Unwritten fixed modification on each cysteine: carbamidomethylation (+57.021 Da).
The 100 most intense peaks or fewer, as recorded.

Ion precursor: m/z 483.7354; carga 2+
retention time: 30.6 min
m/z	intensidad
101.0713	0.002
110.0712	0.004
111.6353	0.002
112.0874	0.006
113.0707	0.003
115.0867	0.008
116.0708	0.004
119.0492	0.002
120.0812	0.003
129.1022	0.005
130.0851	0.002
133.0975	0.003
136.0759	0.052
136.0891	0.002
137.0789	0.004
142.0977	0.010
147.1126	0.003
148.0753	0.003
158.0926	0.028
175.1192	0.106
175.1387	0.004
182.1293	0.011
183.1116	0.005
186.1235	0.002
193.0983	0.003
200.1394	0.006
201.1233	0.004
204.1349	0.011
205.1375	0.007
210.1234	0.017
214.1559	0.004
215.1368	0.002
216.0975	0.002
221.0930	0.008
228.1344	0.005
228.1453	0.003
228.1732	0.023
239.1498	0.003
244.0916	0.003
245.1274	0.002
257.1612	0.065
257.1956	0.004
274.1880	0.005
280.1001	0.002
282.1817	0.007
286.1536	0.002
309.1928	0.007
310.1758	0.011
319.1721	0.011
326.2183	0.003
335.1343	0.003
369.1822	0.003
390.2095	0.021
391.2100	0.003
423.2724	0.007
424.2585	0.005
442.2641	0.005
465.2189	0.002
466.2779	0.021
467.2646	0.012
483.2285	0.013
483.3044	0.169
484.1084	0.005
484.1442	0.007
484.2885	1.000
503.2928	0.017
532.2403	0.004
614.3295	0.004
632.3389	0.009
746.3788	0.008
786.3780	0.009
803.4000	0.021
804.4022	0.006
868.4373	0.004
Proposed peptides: {"YGNELAGSR": "almost certain"}
Modifications: none
Molecular formula: C40H63N13O15
Explained intensity: 18%
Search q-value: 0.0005
Precursor neutral mass: 965.456 Da
Stretches of unproven order: G7-S8
Fragment annotation: Imm-R-NH3 at 112.09 | Imm-Y at 136.08 | Imm-Y M+1 at 137.08 | y1-NH3+ at 158.09 | y1+ at 175.12 | a2+ at 193.10 | internal AGS at 216.10 | b2+ at 221.09 | internal NE at 244.09 | y2-NH3+ at 245.13 | y3+ at 319.17 | b3+ at 335.13 | y4+ at 390.21 | y4+ M+1 at 391.21 | y5+ at 503.29 | y6-H2O+ at 614.33 | y6+ at 632.34 | y7+ at 746.38 | y8-NH3+ at 786.38 | y8+ at 803.40 | y8+ M+1 at 804.40

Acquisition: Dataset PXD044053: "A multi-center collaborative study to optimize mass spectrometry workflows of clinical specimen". Material from Homo sapiens was analysed. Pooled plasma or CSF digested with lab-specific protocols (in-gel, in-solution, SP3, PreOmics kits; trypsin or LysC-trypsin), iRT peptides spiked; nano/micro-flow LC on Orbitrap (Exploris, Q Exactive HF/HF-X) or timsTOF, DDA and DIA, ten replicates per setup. The peptides result from digestion with trypsin. Frag. method: HCD.